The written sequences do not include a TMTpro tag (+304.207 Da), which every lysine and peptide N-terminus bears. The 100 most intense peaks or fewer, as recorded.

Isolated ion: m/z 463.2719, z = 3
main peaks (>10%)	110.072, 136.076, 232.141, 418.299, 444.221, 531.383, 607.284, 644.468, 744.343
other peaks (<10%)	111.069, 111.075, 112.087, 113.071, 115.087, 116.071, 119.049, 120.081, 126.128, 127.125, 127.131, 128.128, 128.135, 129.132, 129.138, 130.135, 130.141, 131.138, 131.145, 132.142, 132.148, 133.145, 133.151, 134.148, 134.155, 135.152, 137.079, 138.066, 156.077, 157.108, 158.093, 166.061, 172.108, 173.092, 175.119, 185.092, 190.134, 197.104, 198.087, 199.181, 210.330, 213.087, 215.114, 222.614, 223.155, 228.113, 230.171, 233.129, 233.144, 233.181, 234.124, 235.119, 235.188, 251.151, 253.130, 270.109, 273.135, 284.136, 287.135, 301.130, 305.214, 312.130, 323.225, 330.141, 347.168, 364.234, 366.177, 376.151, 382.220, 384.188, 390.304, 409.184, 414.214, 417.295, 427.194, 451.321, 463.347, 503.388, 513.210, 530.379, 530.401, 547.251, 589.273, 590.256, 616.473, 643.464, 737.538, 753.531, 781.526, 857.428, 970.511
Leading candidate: LLLHYPDGR
Confidence: 0.99
PTMs: only the fixed ones | Calculated monoisotopic mass: 1386.7944 Da | Matched intensity: 93% | Organism: Homo sapiens | Measured neutral mass: 1386.794 Da | Order not fixed by the main ion series: none
Peaks accounted for:
110.072 → immonium H
111.075 → immonium H iso1
112.087 → immonium R-NH3
126.128 → tag reporter
127.125 → tag reporter
127.131 → tag reporter
128.128 → tag reporter
128.135 → tag reporter
129.132 → tag reporter
129.138 → tag reporter
130.135 → tag reporter
130.141 → tag reporter
131.138 → tag reporter
131.145 → tag reporter
132.142 → tag reporter
132.148 → tag reporter
133.145 → tag reporter
133.151 → tag reporter
134.148 → tag reporter
134.155 → tag reporter
135.152 → tag reporter
136.076 → immonium Y
137.079 → immonium Y iso1
157.108 → y1-H2O
158.093 → y1-NH3
175.119 → y1
185.092 → internal PD-CO
213.087 → internal PD
215.114 → y2-NH3
222.614 → y4^2+
223.155 → internal LH-CO
232.141 → y2
233.144 → y2 iso1
251.151 → internal LH
270.109 → internal PDG
273.135 → internal HY-CO
301.130 → internal HY
305.214 → intact tag
330.141 → y3-NH3
347.168 → y3
364.234 → internal LLH
376.151 → internal YPD
390.304 → a1
414.214 → internal LHY
418.299 → b1
427.194 → y4-NH3
444.221 → y4
503.388 → a2
513.210 → internal HYPD
531.383 → b2
589.273 → y5-H2O
590.256 → y5-NH3
607.284 → y5
616.473 → a3
644.468 → b3
744.343 → y6
753.531 → a4
781.526 → b4
857.428 → y7
970.511 → y8

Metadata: Sample from Homo sapiens. Proteins were digested with trypsin. Acquisition instrument: Q Exactive HF-X. Peaks come from MaxQuant's processed lists, in which most multiply charged fragments are given as 1+.